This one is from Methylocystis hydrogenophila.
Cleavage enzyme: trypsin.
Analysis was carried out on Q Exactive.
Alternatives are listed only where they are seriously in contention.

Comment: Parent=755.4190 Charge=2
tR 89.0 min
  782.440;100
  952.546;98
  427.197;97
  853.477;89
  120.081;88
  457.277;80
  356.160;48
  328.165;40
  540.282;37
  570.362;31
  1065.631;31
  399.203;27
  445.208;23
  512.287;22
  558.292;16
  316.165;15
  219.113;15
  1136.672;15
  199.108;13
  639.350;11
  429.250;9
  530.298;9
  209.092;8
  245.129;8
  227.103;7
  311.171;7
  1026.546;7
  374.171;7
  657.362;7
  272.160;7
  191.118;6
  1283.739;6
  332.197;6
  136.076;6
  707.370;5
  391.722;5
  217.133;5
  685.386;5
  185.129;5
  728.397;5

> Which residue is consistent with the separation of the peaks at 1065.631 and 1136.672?
Observed difference: 71.041. Matching residue: alanine (A). Residue mass: 71.037.

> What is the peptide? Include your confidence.
EPFAIVAPDLPGGVK
Conf.: 0.99

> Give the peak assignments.
- y5, 457.277
- y6, 570.362
- y7, 685.386
- y8, 782.440
- y8²⁺, 391.722
- y9, 853.477
- y10, 952.546
- y11, 1065.631
- y12, 1136.672
- y13, 1283.739
- b2, 227.103
- b3, 374.171
- b4, 445.208
- b5, 558.292
- b6, 657.362
- b7, 728.397
- b2-H2O, 209.092
- b3-H2O, 356.160
- b4-H2O, 427.197
- b5-H2O, 540.282
- b6-H2O, 639.350
- a2, 199.108
- a5, 530.298
- int AI, 185.129
- int FA-CO, 191.118
- int PF-CO, 217.133
- int FA, 219.113
- int PF, 245.129
- int PGGV, 311.171
- int PFA, 316.165
- int FAI, 332.197
- int PFAI, 429.250
- Imm-F, 120.081